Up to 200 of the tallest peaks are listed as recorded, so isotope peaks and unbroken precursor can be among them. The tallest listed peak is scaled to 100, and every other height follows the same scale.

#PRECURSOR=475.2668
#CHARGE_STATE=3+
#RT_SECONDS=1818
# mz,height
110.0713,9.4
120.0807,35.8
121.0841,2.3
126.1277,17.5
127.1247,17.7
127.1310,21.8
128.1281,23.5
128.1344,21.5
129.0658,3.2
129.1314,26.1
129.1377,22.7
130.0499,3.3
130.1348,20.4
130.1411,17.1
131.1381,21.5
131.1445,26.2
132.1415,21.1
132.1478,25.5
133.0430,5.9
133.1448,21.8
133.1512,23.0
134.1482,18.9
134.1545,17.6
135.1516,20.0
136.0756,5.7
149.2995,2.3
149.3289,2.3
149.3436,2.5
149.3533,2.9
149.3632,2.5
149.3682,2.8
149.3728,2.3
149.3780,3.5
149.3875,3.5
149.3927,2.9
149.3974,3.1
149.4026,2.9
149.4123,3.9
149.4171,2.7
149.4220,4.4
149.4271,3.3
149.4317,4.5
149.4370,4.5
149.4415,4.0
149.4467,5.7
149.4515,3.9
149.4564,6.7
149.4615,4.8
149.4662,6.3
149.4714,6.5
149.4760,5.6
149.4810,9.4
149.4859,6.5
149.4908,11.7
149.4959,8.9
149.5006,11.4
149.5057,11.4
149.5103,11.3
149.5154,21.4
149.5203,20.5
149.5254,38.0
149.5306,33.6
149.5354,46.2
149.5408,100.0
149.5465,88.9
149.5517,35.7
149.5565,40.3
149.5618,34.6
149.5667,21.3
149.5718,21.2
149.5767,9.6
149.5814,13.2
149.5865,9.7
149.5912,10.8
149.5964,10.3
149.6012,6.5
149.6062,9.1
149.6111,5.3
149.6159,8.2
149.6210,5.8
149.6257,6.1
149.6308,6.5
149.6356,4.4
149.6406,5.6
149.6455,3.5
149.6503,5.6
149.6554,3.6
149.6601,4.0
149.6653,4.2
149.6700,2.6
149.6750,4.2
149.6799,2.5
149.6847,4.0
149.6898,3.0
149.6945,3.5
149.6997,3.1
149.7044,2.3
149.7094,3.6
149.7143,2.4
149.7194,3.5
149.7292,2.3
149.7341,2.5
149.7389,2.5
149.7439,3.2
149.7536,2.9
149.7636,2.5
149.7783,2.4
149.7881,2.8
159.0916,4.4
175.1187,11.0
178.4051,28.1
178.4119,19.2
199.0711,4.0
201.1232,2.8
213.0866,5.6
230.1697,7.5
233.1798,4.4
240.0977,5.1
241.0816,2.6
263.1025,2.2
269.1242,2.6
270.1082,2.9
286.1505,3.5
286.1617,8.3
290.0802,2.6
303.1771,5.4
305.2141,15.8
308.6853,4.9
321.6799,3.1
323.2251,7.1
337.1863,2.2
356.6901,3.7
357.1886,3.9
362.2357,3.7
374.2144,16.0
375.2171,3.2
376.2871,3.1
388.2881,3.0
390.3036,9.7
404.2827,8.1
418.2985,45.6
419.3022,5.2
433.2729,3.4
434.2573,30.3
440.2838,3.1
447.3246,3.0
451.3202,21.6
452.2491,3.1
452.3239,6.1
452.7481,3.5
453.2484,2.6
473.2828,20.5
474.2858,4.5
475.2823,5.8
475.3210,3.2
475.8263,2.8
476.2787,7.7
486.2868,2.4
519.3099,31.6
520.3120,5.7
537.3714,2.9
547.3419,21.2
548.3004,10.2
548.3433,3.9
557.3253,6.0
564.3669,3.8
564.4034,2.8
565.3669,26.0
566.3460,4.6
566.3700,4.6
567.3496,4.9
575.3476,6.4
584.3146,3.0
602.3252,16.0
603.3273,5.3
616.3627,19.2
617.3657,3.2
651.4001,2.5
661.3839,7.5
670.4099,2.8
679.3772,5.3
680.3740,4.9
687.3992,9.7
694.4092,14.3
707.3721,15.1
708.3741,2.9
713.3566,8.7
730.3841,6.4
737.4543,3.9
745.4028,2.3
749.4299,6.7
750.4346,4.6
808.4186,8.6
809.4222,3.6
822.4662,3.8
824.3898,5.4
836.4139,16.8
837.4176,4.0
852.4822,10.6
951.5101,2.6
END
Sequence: (tmtpro)-LFEQEVAQR, almost certain, 99%
PTMs: a TMTpro tag on the N-terminus
Formula: C57[13C]7H103N15[15N]2O19
Calculated monoisotopic mass: 1422.7792 Da
Mass error: -0.4 ppm
Protein: Histone-lysine N-methyltransferase SETD2 (SETD2, Q9BYW2)
Residues: 2124-2132
Precursor neutral mass: 1422.779 Da
Residues whose order the peaks leave open: none
Ion assignments: 120.0807 is imm F, 121.0841 is imm F isotope, 126.1277 is reporter ion, 127.1247 is reporter ion, 127.1310 is reporter ion, 128.1281 is reporter ion, 128.1344 is reporter ion, 129.1314 is reporter ion, 129.1377 is reporter ion, 130.1348 is reporter ion, 130.1411 is reporter ion, 131.1381 is reporter ion, 131.1445 is reporter ion, 132.1415 is reporter ion, 132.1478 is reporter ion, 133.1448 is reporter ion, 133.1512 is reporter ion, 134.1482 is reporter ion, 134.1545 is reporter ion, 135.1516 is reporter ion, 175.1187 is y1, 286.1505 is y2-NH3, 303.1771 is y2, 305.2141 is whole tag, 356.6901 is y6-H2O++, 357.1886 is y3-NH3, 374.2144 is y3, 375.2171 is y3 isotope, 390.3036 is a1, 418.2985 is b1, 419.3022 is b1 isotope, 473.2828 is y4, 474.2858 is y4 isotope, 537.3714 is a2, 565.3669 is b2, 566.3700 is b2 isotope, 584.3146 is y5-H2O, 602.3252 is y5, 603.3273 is y5 isotope, 694.4092 is b3, 713.3566 is y6-NH3, 730.3841 is y6, 822.4662 is b4, 951.5101 is b5

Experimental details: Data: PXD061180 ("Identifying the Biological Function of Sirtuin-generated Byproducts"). Sample: Homo sapiens. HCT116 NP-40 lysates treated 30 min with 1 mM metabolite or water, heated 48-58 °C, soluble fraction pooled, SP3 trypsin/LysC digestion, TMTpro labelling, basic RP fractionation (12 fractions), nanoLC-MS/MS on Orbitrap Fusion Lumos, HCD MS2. Conditions of this sample: strain: HCT116; material: cell lysate; extract: soluble fraction after 48-58 °C heat gradient; multiplexed treatments: water control, O-acetyl-ADP-ribose, ADP-ribose, nicotinamide, NAD, AMP (1 mM each). Digestion enzyme: trypsin. How were the spectra acquired? On Orbitrap Fusion Lumos, using HCD.